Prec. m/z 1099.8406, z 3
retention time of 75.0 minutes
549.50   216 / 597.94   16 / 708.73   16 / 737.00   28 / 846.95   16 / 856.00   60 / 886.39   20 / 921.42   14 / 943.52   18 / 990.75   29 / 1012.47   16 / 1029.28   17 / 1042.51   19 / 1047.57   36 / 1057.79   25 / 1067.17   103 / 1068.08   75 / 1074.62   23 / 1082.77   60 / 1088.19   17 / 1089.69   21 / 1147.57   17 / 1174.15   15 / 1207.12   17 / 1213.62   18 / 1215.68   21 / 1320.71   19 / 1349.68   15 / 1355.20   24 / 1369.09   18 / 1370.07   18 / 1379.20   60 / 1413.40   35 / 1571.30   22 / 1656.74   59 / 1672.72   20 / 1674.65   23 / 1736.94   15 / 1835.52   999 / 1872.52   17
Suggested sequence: [TMT6plex]-EALPMDTEVY[Phospho]ES[Phospho]PYADPEEIRPK[TMT6plex]
Match confidence: less likely
Next best: [TMT6plex]-EALPMDTEVY[Phospho]ESPY[Phospho]ADPEEIRPK[TMT6plex], less likely; [TMT6plex]-EALPMDTEVYES[Phospho]PY[Phospho]ADPEEIRPK[TMT6plex], less likely
Positional isomers that this scan does not fully resolve.
Source protein: Tyrosine-protein kinase SYK (SYK, P43405)
Explained peaks for the first candidate:
ion	m/z
y7²⁺	549.50
y12²⁺	856.00
b6	886.39
parent-H3PO4³⁺	1067.17
b9	1215.68
b21²⁺	1413.40
b12-H3PO4	1656.74

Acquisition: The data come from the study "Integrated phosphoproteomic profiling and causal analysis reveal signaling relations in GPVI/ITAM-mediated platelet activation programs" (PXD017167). Sample: Homo sapiens. Conditions of this sample: material: washed platelets; clinical group: healthy; extract: phosphotyrosine immunoaffinity enriched peptides. Protease: trypsin. Fragmentation by CID; spectra measured on Orbitrap Fusion ETD. Fragment masses are of low resolution, good to about 0.5 m/z.